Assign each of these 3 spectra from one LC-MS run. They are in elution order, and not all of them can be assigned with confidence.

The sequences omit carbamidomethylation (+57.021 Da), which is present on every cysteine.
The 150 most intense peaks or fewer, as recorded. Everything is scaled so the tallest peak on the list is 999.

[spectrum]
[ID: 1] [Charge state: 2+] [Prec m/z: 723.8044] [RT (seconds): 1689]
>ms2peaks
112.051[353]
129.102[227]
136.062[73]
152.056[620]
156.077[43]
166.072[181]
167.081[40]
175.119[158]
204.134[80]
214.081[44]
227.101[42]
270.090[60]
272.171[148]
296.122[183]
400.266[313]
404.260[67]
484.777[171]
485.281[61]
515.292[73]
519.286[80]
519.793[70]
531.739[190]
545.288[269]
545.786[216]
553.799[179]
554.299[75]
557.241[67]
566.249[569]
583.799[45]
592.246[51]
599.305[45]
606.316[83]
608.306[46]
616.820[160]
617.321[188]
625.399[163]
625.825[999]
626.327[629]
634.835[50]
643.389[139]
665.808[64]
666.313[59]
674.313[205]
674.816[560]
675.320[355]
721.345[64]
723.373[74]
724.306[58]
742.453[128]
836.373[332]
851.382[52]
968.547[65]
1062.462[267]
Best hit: SGS(ph)S(ph)PEVKDKPR (0.65) or S(ph)GSS(ph)PEVKDKPR (0.30)
Marked peaks, assuming the first:
175.119,y1
272.171,y2
400.266,y3
515.292,y4
643.389,y5
742.453,y6
968.547,y8
484.777,y8 2+
519.286,y9-H3PO4 2+
214.081,b3-H3PO4
674.816,precursor-H3PO4 2+
485.281,y8 2+ isotope
519.793,y9-H3PO4 2+ isotope
675.320,precursor-H3PO4 2+ isotope

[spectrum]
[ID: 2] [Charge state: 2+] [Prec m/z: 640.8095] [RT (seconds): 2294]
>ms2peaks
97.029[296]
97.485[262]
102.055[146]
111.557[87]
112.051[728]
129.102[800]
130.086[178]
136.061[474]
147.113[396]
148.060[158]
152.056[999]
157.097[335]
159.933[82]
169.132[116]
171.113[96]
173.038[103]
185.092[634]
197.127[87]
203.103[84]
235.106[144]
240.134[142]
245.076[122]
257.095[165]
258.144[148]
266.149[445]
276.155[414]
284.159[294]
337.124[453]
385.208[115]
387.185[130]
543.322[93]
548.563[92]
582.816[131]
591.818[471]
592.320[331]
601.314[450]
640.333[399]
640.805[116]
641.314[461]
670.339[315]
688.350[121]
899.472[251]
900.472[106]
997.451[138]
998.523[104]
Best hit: SPVTKS(ph)PVEEK (0.80) or SPVT(ph)KSPVEEK (0.20)
Marked peaks, assuming the first:
147.113,y1
276.155,y2
601.314,y5
997.451,y8
185.092,b2
284.159,b3
385.208,b4
129.102,y1-H2O
130.086,y1-NH3
258.144,y2-H2O
387.185,y3-H2O
670.339,y6-H3PO4
899.472,y8-H3PO4
266.149,b3-H2O
157.097,a2
591.818,precursor-H3PO4 2+
640.805,precursor 2+
169.132,PV-CO internal
197.127,PV internal
102.055,E immonium
592.320,precursor-H3PO4 2+ isotope
900.472,y8-H3PO4 isotope

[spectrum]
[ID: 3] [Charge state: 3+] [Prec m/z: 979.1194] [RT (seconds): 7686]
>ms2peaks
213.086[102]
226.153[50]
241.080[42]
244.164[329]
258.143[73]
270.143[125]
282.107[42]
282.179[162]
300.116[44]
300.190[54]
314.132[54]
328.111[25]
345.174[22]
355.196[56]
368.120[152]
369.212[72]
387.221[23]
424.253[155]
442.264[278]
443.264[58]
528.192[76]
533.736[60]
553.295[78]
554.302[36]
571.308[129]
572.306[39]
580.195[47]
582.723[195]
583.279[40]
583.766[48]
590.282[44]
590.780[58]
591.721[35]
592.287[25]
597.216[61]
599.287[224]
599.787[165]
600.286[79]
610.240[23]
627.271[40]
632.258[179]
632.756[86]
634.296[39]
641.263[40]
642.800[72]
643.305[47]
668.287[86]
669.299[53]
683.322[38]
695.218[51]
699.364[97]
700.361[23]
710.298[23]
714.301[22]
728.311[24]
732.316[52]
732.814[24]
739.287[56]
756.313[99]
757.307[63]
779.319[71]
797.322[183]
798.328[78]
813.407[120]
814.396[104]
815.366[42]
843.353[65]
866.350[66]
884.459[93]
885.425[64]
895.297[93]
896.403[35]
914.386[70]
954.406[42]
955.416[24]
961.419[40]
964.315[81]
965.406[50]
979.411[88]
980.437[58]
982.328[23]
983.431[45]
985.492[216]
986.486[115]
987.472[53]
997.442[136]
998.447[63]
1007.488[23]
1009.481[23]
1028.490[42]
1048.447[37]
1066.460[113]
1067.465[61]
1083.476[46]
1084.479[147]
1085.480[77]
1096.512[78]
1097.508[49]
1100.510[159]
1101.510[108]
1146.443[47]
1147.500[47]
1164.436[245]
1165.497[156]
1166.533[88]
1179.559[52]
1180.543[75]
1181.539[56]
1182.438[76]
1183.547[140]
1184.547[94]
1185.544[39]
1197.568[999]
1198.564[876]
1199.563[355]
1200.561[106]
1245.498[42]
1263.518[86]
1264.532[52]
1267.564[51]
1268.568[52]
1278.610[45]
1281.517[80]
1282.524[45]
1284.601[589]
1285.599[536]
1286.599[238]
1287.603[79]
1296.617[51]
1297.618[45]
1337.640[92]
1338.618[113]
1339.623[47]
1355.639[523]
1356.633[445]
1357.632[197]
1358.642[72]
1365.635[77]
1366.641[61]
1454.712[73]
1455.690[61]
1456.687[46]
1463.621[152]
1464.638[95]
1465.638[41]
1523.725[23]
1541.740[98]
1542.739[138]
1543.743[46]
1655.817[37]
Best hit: SLS(ph)PDDAESLSVLSVASPDTANQEPTPK (0.85) or S(ph)LSPDDAESLSVLSVASPDTANQEPTPK (0.15)
Marked peaks, assuming the first:
244.164,y2
442.264,y4
571.308,y5
699.364,y6
813.407,y7
985.492,y9
1100.510,y10
1197.568,y11
599.287,y11 2+
1284.601,y12
642.800,y12 2+
1355.639,y13
1454.712,y14
1541.740,y15
368.120,b3
580.195,b5
695.218,b6
895.297,b8
982.328,b9
1182.438,b11
1281.517,b12
226.153,y2-H2O
424.253,y4-H2O
553.295,y5-H2O
1179.559,y11-H2O
1180.543,y11-NH3
590.282,y11-H2O 2+
590.780,y11-NH3 2+
1267.564,y12-NH3
634.296,y12-NH3 2+
1337.640,y13-H2O
1338.618,y13-NH3
1523.725,y15-H2O
270.143,b3-H3PO4
668.287,b7-H3PO4
797.322,b8-H3PO4
964.315,b9-H2O
997.442,b10-H3PO4
1084.479,b11-H3PO4
1164.436,b11-H2O
1183.547,b12-H3PO4
1263.518,b12-H2O
1296.617,b13-H3PO4
1463.621,b14-H2O
213.086,PD internal
258.143,SVA internal
282.107,SPD-H2O internal
282.179,LSV-H2O internal
300.116,SPD internal
300.190,LSV internal
314.132,PDT internal
328.111,PDD internal
345.174,SVAS internal
355.196,VASP internal
387.221,SLSV internal
528.192,PDDAE internal
627.271,PDTANQ internal
443.264,y4 isotope
554.302,y5-H2O isotope
572.306,y5 isotope
599.787,y11 2+ isotope
600.286,y11 2+ 2nd isotope
643.305,y12 2+ isotope
798.328,b8-H3PO4 isotope
998.447,b10-H3PO4 isotope
1085.480,b11-H3PO4 isotope
1101.510,y10 isotope
1181.539,y11-NH3 isotope
1184.547,b12-H3PO4 isotope
1185.544,b12-H3PO4 2nd isotope
1198.564,y11 isotope
1199.563,y11 2nd isotope
1200.561,y11 3rd isotope
1264.532,b12-H2O isotope
1268.568,y12-NH3 isotope
1282.524,b12 isotope
1285.599,y12 isotope
1286.599,y12 2nd isotope
1287.603,y12 3rd isotope
1297.618,b13-H3PO4 isotope
1339.623,y13-NH3 isotope
1356.633,y13 isotope
1357.632,y13 2nd isotope
1358.642,y13 3rd isotope
1542.739,y15 isotope
1543.743,y15 2nd isotope

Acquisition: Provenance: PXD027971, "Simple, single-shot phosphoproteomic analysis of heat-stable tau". Organisms in this study: Macaca mulatta and Rattus norvegicus. Sample conditions: material: dorsolateral prefrontal cortex; time: 15.5 years of age; age group: young; extract: heat-stable fraction, TiO2 phosphopeptide enrichment. Digest: trypsin. The experiment used Q Exactive as its mass spectrometer.